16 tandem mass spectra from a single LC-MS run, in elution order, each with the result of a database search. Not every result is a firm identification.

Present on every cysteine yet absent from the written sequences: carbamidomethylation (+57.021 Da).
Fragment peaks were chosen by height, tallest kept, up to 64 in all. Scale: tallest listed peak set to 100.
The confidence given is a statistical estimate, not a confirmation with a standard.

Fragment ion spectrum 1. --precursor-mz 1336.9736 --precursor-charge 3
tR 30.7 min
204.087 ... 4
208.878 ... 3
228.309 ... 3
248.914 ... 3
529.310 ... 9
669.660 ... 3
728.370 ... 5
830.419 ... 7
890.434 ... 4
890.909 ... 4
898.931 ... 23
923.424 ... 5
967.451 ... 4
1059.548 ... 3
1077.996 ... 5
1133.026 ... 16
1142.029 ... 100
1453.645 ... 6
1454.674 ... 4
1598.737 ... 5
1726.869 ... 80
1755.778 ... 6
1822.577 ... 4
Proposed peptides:
* ELQSEMEVMAPDPSLPVGMIQKDQTDKPPTGNFNHK | weak
Marked peaks: 1598.74 = y14; 1726.87 = y15

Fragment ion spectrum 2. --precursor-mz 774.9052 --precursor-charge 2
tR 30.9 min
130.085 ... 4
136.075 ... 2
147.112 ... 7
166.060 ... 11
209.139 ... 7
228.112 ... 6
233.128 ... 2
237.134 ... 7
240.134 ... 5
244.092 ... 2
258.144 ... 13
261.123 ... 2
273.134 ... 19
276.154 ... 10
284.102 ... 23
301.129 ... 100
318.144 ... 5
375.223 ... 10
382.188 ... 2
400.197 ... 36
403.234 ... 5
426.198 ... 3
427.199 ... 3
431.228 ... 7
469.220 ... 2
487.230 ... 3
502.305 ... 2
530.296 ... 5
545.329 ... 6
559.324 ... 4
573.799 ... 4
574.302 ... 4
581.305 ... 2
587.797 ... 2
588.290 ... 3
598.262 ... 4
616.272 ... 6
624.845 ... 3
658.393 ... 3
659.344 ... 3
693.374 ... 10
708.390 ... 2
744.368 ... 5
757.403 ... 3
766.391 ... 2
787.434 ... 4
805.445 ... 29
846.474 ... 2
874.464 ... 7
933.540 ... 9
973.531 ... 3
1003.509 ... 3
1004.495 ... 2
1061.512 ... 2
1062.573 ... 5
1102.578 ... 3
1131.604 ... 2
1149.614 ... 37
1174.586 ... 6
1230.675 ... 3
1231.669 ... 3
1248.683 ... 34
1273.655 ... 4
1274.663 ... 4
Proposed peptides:
* YHVSEKPYGIVEK | very strong
Modified residues: none | Calculated monoisotopic mass: 1547.7984 Da | Mass error: -1.6 ppm | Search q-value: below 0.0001 | Species: Homo sapiens
Marked peaks: 147.11 = y1; 276.15 = y2; 375.22 = y3; 545.33 = y5; 708.39 = y6; 805.45 = y7; 933.54 = y8; 1062.57 = y9; 1149.61 = y10; 1248.68 = y11; 624.85 = y11 2+; 693.37 = y12 2+; 301.13 = b2; 400.20 = b3; 487.23 = b4; 616.27 = b5; 744.37 = b6; 1061.51 = b9; 1174.59 = b10; 587.80 = b10 2+; 1273.66 = b11; 130.09 = y1-NH3; 258.14 = y2-H2O; 787.43 = y7-H2O; 1131.60 = y10-H2O; 1230.68 = y11-H2O; 382.19 = b3-H2O; 469.22 = b4-H2O; 598.26 = b5-H2O; 273.13 = a2; 766.39 = precursor-NH3 2+; 209.14 = int. HV-CO; 233.13 = int. PY-CO; 237.13 = int. HV; 261.12 = int. PY; 318.14 = int. PYG; 431.23 = int. PYGI; 530.30 = int. PYGIV; 136.08 = imm Y; 1231.67 = y11-H2O M+1; 1274.66 = b11 M+1

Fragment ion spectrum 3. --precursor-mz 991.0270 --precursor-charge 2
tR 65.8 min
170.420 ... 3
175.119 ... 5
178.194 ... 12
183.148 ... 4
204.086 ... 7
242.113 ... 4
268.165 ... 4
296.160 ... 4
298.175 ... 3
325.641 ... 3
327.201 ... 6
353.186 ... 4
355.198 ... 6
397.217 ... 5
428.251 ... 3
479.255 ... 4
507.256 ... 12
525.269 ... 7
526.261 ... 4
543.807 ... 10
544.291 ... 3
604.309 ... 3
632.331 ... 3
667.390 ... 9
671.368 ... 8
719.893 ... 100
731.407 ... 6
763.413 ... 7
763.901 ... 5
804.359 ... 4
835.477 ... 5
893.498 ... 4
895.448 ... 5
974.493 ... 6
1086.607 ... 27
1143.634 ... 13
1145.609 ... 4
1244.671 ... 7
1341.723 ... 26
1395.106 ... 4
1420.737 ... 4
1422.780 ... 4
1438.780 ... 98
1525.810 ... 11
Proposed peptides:
* TSGPLSPPTGPPGPAPAGPAVR | strong
Modified residues: none | Calculated monoisotopic mass: 1980.0429 Da | Mass error: -1.7 ppm | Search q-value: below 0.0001 | Species: Homo sapiens
Marked peaks: 175.12 = y1; 667.39 = y7; 835.48 = y9; 1086.61 = y12; 543.81 = y12 2+; 1143.63 = y13; 1244.67 = y14; 1341.72 = y15; 671.37 = y15 2+; 1438.78 = y16; 719.89 = y16 2+; 1525.81 = y17; 763.41 = y17 2+; 895.45 = b10; 525.27 = b6-H2O; 974.49 = b11-H2O; 242.11 = int. SGP; 268.17 = int. GPL; 296.16 = int. PPT; 298.18 = int. PLS; 355.20 = int. SGPL; 507.26 = int. PTGPPG

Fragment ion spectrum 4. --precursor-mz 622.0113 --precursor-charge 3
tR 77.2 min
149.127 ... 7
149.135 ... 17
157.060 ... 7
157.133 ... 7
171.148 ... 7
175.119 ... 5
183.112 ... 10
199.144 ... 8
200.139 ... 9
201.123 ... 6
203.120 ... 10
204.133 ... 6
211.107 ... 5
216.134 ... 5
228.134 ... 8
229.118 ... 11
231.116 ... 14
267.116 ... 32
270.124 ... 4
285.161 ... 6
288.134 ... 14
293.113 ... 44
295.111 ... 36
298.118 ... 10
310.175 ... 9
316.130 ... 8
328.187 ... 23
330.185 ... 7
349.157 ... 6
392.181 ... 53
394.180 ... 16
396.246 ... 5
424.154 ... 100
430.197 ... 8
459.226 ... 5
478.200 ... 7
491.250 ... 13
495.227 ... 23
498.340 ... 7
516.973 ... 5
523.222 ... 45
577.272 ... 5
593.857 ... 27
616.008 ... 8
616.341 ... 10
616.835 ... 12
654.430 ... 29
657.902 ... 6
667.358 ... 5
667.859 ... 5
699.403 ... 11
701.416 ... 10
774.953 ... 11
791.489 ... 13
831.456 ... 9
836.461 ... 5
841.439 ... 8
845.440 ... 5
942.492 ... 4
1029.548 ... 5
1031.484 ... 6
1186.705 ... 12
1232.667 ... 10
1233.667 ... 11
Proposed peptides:
* EWFSKPANLHGVILPR | very strong
Modified residues: none | Calculated monoisotopic mass: 1863.0155 Da | Mass error: -1.9 ppm | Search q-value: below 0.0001 | Species: Homo sapiens
Marked peaks: 175.12 = y1; 498.34 = y4; 654.43 = y6; 791.49 = y7; 396.25 = y7 2+; 1186.71 = y11; 593.86 = y11 2+; 657.90 = y12 2+; 701.42 = y13 2+; 774.95 = y14 2+; 516.97 = y14 3+; 316.13 = b2; 298.12 = b2-H2O; 836.46 = b15-H2O 2+; 288.13 = a2; 616.01 = precursor-H2O 3+; 616.34 = precursor-NH3 3+

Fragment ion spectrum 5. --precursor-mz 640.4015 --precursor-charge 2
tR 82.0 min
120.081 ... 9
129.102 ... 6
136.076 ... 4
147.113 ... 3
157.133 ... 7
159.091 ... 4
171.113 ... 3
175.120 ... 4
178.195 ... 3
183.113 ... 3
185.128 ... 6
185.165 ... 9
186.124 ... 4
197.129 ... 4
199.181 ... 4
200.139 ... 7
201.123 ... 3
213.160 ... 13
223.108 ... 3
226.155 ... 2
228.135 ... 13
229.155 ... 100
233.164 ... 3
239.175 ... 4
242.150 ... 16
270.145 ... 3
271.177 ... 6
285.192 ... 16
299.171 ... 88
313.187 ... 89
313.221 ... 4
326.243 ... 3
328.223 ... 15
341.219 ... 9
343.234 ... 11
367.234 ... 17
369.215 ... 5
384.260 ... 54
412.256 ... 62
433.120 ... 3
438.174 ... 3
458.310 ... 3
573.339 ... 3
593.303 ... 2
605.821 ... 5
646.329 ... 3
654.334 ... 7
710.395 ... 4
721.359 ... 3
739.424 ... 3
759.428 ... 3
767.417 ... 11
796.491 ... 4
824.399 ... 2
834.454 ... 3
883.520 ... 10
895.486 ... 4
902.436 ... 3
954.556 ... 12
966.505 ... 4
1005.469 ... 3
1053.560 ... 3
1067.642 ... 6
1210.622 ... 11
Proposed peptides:
* VLIASGVPTVPVK | very strong
Modified residues: none | Calculated monoisotopic mass: 1278.7911 Da | Mass error: -2.1 ppm | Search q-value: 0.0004 | Species: Homo sapiens
Marked peaks: 147.11 = y1; 343.23 = y3; 796.49 = y8; 883.52 = y9; 954.56 = y10; 1067.64 = y11; 213.16 = b2; 326.24 = b3; 129.10 = y1-H2O; 229.16 = y2-NH3; 185.17 = a2

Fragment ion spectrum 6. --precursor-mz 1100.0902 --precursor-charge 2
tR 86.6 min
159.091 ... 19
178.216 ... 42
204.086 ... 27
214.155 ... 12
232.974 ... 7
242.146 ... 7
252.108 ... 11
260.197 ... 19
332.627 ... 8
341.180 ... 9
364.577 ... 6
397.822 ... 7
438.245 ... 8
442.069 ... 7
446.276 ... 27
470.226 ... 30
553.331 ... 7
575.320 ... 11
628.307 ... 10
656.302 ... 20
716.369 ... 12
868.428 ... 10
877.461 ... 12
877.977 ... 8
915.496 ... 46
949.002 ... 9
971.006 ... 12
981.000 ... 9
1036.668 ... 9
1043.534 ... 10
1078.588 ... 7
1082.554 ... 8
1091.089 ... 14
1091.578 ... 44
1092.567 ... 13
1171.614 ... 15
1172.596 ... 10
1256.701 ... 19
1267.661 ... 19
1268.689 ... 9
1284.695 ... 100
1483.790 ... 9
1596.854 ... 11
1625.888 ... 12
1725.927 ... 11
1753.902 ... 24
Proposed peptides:
* QLSSSGRPTASVIPSGVEWIK | strong
Modified residues: none | Calculated monoisotopic mass: 2198.1695 Da | Mass error: -1.7 ppm | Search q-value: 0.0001 | Species: Homo sapiens
Marked peaks: 260.20 = y2; 446.28 = y3; 575.32 = y4; 915.50 = y8; 242.15 = b2; 716.37 = b7; 1171.61 = b12; 1284.70 = b13; 1753.90 = b18; 877.46 = b18 2+; 1268.69 = y12-NH3; 971.01 = y19-NH3 2+; 1267.66 = b13-NH3; 214.16 = a2; 1256.70 = a13; 1091.09 = precursor-H2O 2+; 1091.58 = precursor-NH3 2+; 341.18 = int. PSGV; 470.23 = int. PSGVE; 656.30 = int. PSGVEW; 159.09 = imm W

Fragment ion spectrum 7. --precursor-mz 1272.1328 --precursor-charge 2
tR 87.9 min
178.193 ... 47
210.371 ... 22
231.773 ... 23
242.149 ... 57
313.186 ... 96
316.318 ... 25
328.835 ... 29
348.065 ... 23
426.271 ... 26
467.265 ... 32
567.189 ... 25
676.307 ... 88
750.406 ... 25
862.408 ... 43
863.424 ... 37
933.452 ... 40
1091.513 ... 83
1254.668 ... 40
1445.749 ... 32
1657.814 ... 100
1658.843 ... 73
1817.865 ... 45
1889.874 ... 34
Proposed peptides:
* IQALQTACPDLQLSAASVGNCPTK | strong
Modified residues: only the fixed ones | Calculated monoisotopic mass: 2542.2520 Da | Mass error: -0.4 ppm | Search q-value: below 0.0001 | Species: Homo sapiens
Marked peaks: 676.31 = y6; 862.41 = y8; 933.45 = y9; 1091.51 = y11; 1445.75 = y14; 1657.81 = y16; 1817.87 = y17; 242.15 = b2; 313.19 = b3; 426.27 = b4

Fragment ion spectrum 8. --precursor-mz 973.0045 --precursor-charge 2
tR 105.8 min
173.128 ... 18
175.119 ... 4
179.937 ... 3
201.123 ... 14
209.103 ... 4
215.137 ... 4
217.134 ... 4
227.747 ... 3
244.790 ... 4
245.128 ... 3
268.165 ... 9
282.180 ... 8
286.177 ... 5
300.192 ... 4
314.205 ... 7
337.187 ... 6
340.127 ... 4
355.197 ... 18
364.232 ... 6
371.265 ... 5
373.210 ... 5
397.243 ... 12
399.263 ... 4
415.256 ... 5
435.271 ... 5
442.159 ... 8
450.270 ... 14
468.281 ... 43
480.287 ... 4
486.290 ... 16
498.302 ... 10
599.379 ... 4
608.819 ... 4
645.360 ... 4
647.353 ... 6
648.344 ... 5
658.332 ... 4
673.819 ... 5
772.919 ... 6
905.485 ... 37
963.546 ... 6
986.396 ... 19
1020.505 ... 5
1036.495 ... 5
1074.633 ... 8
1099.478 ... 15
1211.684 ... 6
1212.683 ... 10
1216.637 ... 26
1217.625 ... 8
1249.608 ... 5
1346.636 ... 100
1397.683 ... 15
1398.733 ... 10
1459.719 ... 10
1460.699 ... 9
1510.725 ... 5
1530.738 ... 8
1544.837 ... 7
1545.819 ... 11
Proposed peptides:
* SILTAIPNDDPYFHITK | very strong
Modified residues: none | Calculated monoisotopic mass: 1943.9993 Da | Mass error: -2.5 ppm | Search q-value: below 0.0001 | Species: Homo sapiens
Marked peaks: 498.30 = y4; 645.36 = y5; 905.49 = y7; 1020.51 = y8; 1249.61 = y10; 1346.64 = y11; 673.82 = y11 2+; 1459.72 = y12; 1530.74 = y13; 201.12 = b2; 314.21 = b3; 415.26 = b4; 486.29 = b5; 599.38 = b6; 480.29 = y4-H2O; 397.24 = b4-H2O; 468.28 = b5-H2O; 173.13 = a2; 215.14 = int. LT; 268.17 = int. LTA-H2O; 282.18 = int. AIP; 286.18 = int. LTA; 442.16 = int. PNDD; 658.33 = int. PYFHI

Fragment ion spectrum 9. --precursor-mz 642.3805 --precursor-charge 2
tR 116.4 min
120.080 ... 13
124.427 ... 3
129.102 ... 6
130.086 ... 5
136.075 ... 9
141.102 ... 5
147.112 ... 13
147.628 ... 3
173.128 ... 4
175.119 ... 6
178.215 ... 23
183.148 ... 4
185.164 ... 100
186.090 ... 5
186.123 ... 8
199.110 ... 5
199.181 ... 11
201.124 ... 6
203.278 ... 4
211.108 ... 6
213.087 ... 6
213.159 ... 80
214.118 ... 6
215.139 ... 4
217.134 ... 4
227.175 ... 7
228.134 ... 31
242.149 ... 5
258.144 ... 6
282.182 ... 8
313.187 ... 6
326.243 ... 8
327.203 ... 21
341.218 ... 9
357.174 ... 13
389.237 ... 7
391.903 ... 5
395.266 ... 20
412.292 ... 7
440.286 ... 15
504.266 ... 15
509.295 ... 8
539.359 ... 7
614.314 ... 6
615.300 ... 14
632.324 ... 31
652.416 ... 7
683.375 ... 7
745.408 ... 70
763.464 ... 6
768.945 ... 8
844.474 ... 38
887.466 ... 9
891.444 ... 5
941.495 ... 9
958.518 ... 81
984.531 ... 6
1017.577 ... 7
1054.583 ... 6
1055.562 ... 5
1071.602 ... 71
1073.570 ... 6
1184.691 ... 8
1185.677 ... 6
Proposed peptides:
* VLLNVIQDLEK | very strong
Modified residues: none | Calculated monoisotopic mass: 1282.7497 Da | Mass error: -2.5 ppm | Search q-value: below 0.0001 | Species: Homo sapiens
Marked peaks: 147.11 = y1; 389.24 = y3; 504.27 = y4; 632.32 = y5; 745.41 = y6; 844.47 = y7; 958.52 = y8; 1071.60 = y9; 1184.69 = y10; 213.16 = b2; 326.24 = b3; 440.29 = b4; 539.36 = b5; 129.10 = y1-H2O; 130.09 = y1-NH3; 258.14 = y2-H2O; 614.31 = y5-H2O; 615.30 = y5-NH3; 941.50 = y8-NH3; 1054.58 = y9-NH3; 763.46 = b7-NH3; 185.16 = a2; 412.29 = a4; 186.12 = int. NV-CO; 199.18 = int. LL-CO; 214.12 = int. NV; 227.18 = int. LL; 228.13 = int. LN; 242.15 = int. IQ; 327.20 = int. LNV; 341.22 = int. LLN; 357.17 = int. IQD

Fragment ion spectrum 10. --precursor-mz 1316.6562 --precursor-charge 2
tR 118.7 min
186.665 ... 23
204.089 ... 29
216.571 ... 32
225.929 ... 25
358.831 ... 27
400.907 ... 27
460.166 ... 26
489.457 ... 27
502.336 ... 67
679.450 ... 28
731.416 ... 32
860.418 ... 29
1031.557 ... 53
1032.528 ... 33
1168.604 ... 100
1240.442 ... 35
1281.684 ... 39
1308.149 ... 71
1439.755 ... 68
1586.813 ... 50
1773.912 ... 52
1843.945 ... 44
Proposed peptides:
* SKDSATAQAWFSAIHSNVNDLLTR | strong
Modified residues: none | Calculated monoisotopic mass: 2631.3041 Da | Mass error: -2.4 ppm | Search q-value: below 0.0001 | Species: Homo sapiens
Marked peaks: 502.34 = y4; 731.42 = y6; 1031.56 = y9; 1168.60 = y10; 1281.68 = y11; 1439.76 = y13; 1586.81 = y14; 1843.95 = y16; 860.42 = b9; 1308.15 = precursor-NH3 2+

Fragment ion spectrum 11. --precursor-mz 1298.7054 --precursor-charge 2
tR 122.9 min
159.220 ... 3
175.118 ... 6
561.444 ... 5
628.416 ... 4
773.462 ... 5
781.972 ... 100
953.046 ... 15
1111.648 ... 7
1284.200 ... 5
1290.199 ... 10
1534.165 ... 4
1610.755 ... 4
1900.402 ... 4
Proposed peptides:
* INVYSDLNDPVVRPLGSENLLLR | weak
Marked peaks: 175.12 = y1; 628.42 = y5; 1111.65 = y10; 781.97 = y14 2+; 953.05 = y17 2+; 773.46 = y14-NH3 2+; 1290.20 = precursor-NH3 2+

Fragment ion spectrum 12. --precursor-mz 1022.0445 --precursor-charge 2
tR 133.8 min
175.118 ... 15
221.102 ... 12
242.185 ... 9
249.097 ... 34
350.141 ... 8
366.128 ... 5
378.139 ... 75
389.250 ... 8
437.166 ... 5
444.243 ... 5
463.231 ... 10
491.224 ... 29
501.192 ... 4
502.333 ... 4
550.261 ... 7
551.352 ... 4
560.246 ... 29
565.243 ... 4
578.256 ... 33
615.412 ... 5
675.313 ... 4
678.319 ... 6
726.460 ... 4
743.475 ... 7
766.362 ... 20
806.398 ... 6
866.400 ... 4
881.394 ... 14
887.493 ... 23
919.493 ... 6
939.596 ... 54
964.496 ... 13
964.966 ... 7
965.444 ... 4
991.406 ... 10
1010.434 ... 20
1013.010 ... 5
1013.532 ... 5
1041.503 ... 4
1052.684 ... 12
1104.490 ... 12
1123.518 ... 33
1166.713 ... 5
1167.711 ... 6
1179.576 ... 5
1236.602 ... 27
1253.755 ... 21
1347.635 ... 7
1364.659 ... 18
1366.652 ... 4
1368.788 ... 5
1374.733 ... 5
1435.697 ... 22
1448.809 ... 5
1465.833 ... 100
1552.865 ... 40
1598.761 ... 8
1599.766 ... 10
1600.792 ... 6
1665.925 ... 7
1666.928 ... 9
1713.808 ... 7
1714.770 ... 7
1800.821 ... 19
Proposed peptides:
* (pyro)-QHELSPDSNLPVQLLTIR | very strong
Modified residues: cyclisation to pyroglutamate on the N-terminus | Calculated monoisotopic mass: 2042.0797 Da | Mass error: -2.5 ppm | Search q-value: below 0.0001 | Species: Homo sapiens
Marked peaks: 175.12 = y1; 389.25 = y3; 502.33 = y4; 615.41 = y5; 743.48 = y6; 939.60 = y8; 1052.68 = y9; 1166.71 = y10; 1253.76 = y11; 1368.79 = y12; 1465.83 = y13; 1552.87 = y14; 249.10 = b2; 378.14 = b3; 491.22 = b4; 578.26 = b5; 675.31 = b6; 991.41 = b9; 1104.49 = b10; 1448.81 = y13-NH3; 560.25 = b5-H2O; 221.10 = a2; 350.14 = a3; 463.23 = a4; 550.26 = a5; 1013.53 = precursor-NH3 2+; 551.35 = int. PVQLL; 1167.71 = y10 M+1

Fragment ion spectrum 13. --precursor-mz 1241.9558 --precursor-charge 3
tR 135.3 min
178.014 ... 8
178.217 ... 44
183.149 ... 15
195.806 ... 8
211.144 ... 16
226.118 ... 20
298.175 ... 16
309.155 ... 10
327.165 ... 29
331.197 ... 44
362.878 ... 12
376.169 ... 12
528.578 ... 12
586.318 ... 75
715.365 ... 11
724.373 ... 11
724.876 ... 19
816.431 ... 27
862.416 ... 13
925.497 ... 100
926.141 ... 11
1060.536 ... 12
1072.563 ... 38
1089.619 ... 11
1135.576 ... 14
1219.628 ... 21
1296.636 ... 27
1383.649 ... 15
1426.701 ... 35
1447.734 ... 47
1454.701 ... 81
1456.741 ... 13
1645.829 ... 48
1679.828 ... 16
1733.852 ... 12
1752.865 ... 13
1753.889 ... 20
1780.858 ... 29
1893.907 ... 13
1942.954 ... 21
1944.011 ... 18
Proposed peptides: no peptide assigned
Several fragments fit a peptide of similar m/z: SAPLYQRPGYYSAPQTPLSPTPMFFPLEPSAPSK, charge 3, m/z 1241.62; its peaks: 331.20 = y3; 586.32 = y6; 715.37 = y7; 816.43 = b7; 925.50 = y9; 1072.56 = y10; 1219.63 = y11; 1296.64 = b11; 1447.73 = y13; 1454.70 = b13; 1645.83 = y15; 1679.83 = b15; 1780.86 = b16

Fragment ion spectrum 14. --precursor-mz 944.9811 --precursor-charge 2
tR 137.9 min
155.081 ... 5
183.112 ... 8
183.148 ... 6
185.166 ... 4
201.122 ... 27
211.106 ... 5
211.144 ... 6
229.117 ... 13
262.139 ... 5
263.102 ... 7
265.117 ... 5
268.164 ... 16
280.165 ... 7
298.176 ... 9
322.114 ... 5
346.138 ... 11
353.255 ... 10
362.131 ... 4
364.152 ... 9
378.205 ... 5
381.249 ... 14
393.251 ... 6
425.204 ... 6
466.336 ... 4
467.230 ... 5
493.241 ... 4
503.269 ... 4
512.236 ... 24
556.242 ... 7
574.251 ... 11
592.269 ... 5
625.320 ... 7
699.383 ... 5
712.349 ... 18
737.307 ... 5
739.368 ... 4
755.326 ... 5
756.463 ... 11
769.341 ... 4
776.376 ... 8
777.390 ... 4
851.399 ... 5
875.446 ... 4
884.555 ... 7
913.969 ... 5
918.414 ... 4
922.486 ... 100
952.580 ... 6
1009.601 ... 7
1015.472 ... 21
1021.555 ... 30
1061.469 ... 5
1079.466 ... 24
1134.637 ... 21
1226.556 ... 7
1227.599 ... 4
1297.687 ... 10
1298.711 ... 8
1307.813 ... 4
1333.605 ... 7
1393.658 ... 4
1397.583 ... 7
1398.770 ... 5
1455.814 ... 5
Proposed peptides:
* EVFDTYLVPISISYDK | very strong
Modified residues: none | Calculated monoisotopic mass: 1887.9506 Da | Mass error: -1.6 ppm | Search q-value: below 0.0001 | Species: Homo sapiens
Marked peaks: 262.14 = y2; 425.20 = y3; 512.24 = y4; 625.32 = y5; 712.35 = y6; 922.49 = y8; 1021.56 = y9; 1134.64 = y10; 1297.69 = y11; 1398.77 = y12; 229.12 = b2; 592.27 = b5; 755.33 = b6; 211.11 = b2-H2O; 574.25 = b5-H2O; 737.31 = b6-H2O; 201.12 = a2; 183.15 = int. PI-CO; 211.14 = int. PI; 263.10 = int. FD; 265.12 = int. TY; 280.17 = int. PIS-H2O; 298.18 = int. PIS; 346.14 = int. FDT-H2O; 364.15 = int. FDT; 378.21 = int. TYL

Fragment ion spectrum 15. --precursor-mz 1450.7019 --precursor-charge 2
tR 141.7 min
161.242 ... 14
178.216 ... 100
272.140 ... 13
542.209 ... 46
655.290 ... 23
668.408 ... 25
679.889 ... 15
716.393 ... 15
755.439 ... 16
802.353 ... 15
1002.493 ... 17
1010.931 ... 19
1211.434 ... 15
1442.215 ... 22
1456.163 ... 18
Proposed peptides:
* (pyro)-QDSIDLFLGNYSVDELESHSPLSVPR | weak
Marked peaks: 668.41 = y6; 755.44 = y7; 542.21 = b5; 655.29 = b6; 802.35 = b7

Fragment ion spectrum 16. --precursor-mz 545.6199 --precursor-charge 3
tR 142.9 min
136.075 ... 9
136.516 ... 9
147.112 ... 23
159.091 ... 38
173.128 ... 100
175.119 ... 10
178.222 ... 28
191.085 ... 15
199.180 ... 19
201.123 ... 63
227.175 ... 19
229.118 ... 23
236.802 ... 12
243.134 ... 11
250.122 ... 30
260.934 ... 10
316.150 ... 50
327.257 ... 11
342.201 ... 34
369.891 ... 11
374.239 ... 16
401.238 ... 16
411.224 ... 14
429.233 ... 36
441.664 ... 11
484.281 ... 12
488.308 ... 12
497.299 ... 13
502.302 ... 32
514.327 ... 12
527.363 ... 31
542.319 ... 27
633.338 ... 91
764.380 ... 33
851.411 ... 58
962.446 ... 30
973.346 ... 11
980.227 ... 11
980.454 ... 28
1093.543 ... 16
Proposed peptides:
* SLDILLESMMQNLK | very strong
Modified residues: none | Calculated monoisotopic mass: 1633.8419 Da | Mass error: -2.5 ppm | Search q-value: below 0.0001 | Species: Homo sapiens
Marked peaks: 147.11 = y1; 374.24 = y3; 502.30 = y4; 633.34 = y5; 764.38 = y6; 851.41 = y7; 980.45 = y8; 1093.54 = y9; 201.12 = b2; 316.15 = b3; 429.23 = b4; 542.32 = b5; 962.45 = y8-H2O; 411.22 = b4-H2O; 173.13 = a2; 401.24 = a4; 514.33 = a5; 199.18 = int. IL-CO; 227.18 = int. IL; 229.12 = int. LD; 243.13 = int. LE; 342.20 = int. LDI

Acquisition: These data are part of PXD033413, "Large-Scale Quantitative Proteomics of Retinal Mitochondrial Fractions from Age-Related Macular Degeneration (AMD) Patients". Organism: Homo sapiens. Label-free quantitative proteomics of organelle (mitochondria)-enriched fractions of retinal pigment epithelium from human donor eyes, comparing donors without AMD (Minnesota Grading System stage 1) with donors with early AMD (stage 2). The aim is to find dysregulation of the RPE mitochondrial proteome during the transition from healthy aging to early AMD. Cleavage enzyme: trypsin. MS used: Orbitrap Fusion Lumos.